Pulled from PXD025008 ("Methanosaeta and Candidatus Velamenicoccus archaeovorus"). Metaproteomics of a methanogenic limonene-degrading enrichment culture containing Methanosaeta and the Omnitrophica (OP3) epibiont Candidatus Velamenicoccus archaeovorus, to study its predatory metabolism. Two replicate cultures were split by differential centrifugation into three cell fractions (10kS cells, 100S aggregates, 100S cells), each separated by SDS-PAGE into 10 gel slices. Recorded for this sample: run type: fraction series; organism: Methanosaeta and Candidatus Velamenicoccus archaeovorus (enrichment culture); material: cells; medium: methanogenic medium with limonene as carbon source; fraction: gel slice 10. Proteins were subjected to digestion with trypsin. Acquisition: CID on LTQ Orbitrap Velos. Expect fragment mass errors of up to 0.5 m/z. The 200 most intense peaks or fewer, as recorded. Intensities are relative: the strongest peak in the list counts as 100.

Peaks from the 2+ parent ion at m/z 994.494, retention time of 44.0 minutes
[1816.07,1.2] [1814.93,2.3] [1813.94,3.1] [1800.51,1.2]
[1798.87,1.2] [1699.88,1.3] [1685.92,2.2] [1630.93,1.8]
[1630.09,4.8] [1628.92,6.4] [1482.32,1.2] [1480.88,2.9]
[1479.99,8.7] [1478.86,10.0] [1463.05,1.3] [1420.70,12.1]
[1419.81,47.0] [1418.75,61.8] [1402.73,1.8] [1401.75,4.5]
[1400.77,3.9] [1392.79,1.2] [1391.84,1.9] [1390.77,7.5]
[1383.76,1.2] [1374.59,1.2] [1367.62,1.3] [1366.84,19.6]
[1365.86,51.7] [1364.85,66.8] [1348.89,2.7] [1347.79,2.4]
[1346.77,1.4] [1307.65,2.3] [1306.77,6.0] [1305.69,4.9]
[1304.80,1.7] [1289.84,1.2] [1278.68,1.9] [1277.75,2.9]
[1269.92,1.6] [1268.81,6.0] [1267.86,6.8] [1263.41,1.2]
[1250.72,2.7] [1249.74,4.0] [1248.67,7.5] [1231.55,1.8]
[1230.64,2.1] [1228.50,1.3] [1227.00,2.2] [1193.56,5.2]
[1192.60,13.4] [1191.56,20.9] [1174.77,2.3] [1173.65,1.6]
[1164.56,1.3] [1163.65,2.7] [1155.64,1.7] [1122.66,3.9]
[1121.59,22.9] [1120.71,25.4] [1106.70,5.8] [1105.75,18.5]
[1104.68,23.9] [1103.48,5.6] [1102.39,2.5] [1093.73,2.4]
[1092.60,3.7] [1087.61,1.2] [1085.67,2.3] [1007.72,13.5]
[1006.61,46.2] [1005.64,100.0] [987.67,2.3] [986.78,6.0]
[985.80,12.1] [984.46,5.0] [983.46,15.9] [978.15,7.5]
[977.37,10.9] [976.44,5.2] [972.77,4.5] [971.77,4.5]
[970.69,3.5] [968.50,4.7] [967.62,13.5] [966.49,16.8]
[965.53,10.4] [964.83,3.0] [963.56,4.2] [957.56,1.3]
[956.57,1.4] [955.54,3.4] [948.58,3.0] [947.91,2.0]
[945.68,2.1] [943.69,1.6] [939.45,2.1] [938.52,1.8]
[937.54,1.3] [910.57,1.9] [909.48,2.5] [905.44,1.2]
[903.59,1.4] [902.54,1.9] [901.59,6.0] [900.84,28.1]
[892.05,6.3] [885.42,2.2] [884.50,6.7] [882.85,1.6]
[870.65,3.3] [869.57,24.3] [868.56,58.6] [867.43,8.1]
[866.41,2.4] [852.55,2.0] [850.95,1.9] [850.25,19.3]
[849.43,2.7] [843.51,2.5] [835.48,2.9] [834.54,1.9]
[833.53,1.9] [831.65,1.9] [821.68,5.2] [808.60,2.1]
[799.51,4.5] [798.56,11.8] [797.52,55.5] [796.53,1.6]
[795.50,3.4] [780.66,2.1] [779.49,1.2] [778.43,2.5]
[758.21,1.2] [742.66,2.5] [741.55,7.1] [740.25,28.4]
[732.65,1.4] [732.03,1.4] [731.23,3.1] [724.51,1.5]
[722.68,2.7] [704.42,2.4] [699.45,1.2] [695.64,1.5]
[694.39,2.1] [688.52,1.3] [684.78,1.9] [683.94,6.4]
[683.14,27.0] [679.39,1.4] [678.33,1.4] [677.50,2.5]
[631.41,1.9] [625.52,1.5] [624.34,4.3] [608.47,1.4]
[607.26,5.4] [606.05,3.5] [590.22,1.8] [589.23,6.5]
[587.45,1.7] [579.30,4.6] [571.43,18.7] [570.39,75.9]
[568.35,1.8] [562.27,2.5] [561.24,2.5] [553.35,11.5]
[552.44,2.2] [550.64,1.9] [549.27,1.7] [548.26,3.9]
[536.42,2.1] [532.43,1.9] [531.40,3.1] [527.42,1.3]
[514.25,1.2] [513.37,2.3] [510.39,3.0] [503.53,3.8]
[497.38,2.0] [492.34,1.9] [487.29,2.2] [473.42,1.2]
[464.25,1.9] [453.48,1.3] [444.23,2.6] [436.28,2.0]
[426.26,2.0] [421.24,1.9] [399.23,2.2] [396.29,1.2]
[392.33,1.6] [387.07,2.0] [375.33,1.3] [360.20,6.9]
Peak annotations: 360.20 is y3+ +GQR, 570.39 is y5+ +PL, 797.52 is y8+ +GGI, 868.56 is y9+ +A, 1005.64 is y10+ +H, 1104.68 is y11+ +V, 1364.85 is y13+ +PY, 683.14 is y13++, 1478.86 is y14+ +N, 740.25 is y14++, 850.25 is y16++ +GY, 900.84 is y17++ +T, 510.39 is b5+, 624.34 is b6+ +N, 884.50 is b8+ +PY, 983.46 is b9+ +V, 1120.71 is b10+ +H, 1191.56 is b11+ +A, 1248.67 is b12+ +G, 1305.69 is b13+ +G, 1418.75 is b14+ +I, 1628.92 is b16+ +PL, 1685.92 is b17+ +G, 1813.94 is b18+ +Q, 1347.79 is y13-NH3+, 607.26 is b6-NH3+, 704.42 is b7-NH3+, 866.41 is b8-H2O+, 867.43 is b8-NH3+, 965.53 is b9-H2O+, 966.49 is b9-NH3+, 1103.48 is b10-NH3+, 1230.64 is b12-H2O+, 1400.77 is b14-H2O+, 1401.75 is b14-NH3+, 985.80 is parent-H2O++, 571.43 is y5+ isotope, 625.52 is b6+ isotope, 798.56 is y8+ isotope, 869.57 is y9+ isotope, 885.42 is b8+ isotope, 984.46 is b9+ isotope, 1006.61 is y10+ isotope, 1105.75 is y11+ isotope, 1121.59 is b10+ isotope, 1192.60 is b11+ isotope, 1365.86 is y13+ isotope, 1402.73 is b14-NH3+ isotope, 1419.81 is b14+ isotope, 1479.99 is y14+ isotope, 1630.09 is b16+ isotope, 1814.93 is b18+ isotope
Best candidate: GMTGYNPYVHAGGIPLGQR (almost certain)
Molecular formula: C88H134N26O25S; Theoretical neutral mass: 1986.9734 Da; Intensity explained: 70%; Bonds covered: 14 of 18; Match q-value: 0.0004; Precursor neutral mass: 1986.973 Da